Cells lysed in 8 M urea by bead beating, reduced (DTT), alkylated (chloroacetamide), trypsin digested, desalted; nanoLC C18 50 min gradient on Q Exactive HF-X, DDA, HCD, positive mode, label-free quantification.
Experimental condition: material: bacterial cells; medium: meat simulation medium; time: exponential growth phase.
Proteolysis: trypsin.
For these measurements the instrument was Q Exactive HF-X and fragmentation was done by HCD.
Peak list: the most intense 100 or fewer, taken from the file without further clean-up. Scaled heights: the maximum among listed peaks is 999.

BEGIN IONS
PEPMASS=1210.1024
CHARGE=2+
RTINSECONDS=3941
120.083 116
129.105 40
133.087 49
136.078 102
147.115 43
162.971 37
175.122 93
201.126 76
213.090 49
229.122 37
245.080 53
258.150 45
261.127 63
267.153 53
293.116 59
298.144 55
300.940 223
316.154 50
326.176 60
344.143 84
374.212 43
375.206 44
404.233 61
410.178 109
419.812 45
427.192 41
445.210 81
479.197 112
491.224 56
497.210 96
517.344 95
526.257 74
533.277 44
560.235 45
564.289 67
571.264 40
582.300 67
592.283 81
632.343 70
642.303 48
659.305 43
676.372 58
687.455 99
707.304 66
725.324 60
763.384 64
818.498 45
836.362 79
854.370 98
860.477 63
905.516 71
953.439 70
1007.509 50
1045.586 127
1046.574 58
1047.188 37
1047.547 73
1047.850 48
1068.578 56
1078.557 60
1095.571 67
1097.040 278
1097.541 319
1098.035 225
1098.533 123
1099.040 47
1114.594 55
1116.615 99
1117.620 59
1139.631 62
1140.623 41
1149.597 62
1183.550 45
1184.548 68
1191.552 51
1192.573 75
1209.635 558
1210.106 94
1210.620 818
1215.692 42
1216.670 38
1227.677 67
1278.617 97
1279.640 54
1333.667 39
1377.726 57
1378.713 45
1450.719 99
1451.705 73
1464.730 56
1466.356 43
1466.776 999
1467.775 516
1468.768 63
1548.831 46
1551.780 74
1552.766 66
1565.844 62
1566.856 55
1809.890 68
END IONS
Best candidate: FFDSIDEVPTEAYSMGIGSILK, probable
Formula: C110H167N23O36S | Monoisotopic mass: 2418.1665 Da | Error: +9.8 ppm | Matched intensity: 35% | Cleavages seen: 11 of 21 | Protein: Glucosamine-6-phosphate deaminase (nagB, A0A1D2KWV1) | Protein positions: 161-182 | Organism: Brochothrix thermosphacta | Neutral mass: 2418.190 Da | Residues the ladder does not order: F1-D3, I5-D6, P9-E11, A12-Y13, G16-I17, G18-L21
Ions assigned: y1+ +K = 147.115 | y5+ = 517.344 | y7+ +GI = 687.455 | y8+ +M = 818.498 | y9+ +S = 905.516 | y11+ +AY = 1139.631 | y14+ +PTE = 1466.776 | y15+ +V = 1565.844 | b3+ +FFD = 410.178 | b4+ +S = 497.210 | b6+ +ID = 725.324 | b7+ +E = 854.370 | b8+ +V = 953.439 | y1-H2O+ = 129.105 | y15-NH3+ = 1548.831 | b4-H2O+ = 479.197 | b5-H2O+ = 592.283 | b7-H2O+ = 836.362 | a2+ = 267.153 | p++ = 1210.106 | int IGS = 258.150 | int DSI-H2O = 298.144 | int DSI = 316.154 | int EVP = 326.176 | imm(F) = 120.083 | imm(Y) = 136.078 | y14+ isotope = 1467.775 | y14+ 2nd isotope = 1468.768 | y15+ isotope = 1566.856